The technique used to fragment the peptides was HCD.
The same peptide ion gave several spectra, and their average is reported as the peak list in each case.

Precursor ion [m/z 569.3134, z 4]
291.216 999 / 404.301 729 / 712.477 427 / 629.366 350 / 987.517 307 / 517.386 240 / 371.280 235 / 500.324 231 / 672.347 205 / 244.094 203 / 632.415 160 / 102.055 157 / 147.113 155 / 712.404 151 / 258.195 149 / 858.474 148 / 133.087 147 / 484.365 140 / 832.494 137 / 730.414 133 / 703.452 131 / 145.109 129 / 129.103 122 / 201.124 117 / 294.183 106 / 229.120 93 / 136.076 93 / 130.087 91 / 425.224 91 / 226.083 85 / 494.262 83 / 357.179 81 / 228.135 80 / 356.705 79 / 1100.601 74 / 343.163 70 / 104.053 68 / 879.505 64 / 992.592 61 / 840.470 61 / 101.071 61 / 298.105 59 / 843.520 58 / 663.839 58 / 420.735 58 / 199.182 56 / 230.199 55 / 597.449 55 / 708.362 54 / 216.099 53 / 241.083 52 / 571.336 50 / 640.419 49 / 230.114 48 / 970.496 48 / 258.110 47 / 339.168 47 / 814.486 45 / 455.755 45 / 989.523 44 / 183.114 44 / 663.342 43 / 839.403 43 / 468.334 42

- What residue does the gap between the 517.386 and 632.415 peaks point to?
  The spacing comes out at 115.029. That corresponds to aspartate (D), residue mass 115.027.

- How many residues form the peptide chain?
  A total of 17 residues.

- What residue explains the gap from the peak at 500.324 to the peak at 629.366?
  Gap: 129.042 | Match: glutamate (E) | Residue mass: 129.043

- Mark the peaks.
  imm(Q) (101.071), imm(E) (102.055), whole tag (145.109), internal EV-CO (201.124), internal NE-CO (216.099), internal NE-H2O (226.083), internal LN (228.135), internal EV (229.120), internal TQ (230.114), a1 (230.199), internal NE (244.094), internal QE (258.110), b1 (258.195), y1 (291.216), internal ELN-H2O (339.168), internal NEV (343.163), internal ELN (357.179), b2 (371.280), y2 (404.301), b3 (500.324), y3 (517.386), b4 (629.366), y4 (632.415), y5 (703.452), b5-H2O (712.404), b5 (730.414), y6-H2O (814.486), y6 (832.494), b6-H2O (840.470), b6 (858.474), b7-NH3 (970.496), b7 (987.517), b8 (1100.601)

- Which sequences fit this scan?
  (+144.10)-LIEETQELNEVEADLIK(+144.10), probability 99%

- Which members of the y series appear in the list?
  y1, y2, y3, y4, y5 and y6.

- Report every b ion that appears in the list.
  b1, b2, b3, b4, b5, b6, b7 and b8.

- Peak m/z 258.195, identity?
  The annotation at m/z 258.195 is b1, which stands for the first residue (L), charge 1+.